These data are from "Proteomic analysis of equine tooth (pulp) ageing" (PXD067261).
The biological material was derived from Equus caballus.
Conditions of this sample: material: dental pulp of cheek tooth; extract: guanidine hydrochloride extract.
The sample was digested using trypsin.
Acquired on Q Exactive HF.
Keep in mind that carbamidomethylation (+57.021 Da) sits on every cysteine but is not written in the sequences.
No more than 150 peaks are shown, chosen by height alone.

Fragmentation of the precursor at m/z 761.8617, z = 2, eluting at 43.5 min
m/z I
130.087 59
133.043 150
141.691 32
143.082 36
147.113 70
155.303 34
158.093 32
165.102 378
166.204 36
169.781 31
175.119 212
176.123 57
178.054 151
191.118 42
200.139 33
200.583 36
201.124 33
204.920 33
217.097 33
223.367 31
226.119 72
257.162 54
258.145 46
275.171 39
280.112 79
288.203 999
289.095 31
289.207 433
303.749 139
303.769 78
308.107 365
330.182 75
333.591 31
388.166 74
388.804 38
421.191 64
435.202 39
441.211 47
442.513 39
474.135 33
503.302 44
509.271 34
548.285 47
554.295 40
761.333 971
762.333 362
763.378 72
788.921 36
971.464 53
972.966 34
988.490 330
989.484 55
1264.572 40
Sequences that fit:
  FCLNPQTNLCQK - 99%
Modifications: only the fixed ones
Molecular formula: C64H103N19O20S2
Monoisotopic mass: 1521.7068 Da
Precursor mass error: +1.3 ppm
Intensity explained: 24%
Cleavages seen: 7 of 11
Residues whose order the peaks leave open: F1-C2, P5-N8
Annotation: 130.087 (y1-NH3); 133.043 (Imm-C(cam)); 147.113 (y1); 257.162 (y2-H2O); 258.145 (y2-NH3); 275.171 (y2); 280.112 (a2); 308.107 (b2); 388.166 (int. CLN); 421.191 (b3); 435.202 (y3); 441.211 (int. NPQT); 548.285 (y4); 554.295 (int. PQTNL); 971.464 (y8-NH3); 988.490 (y8)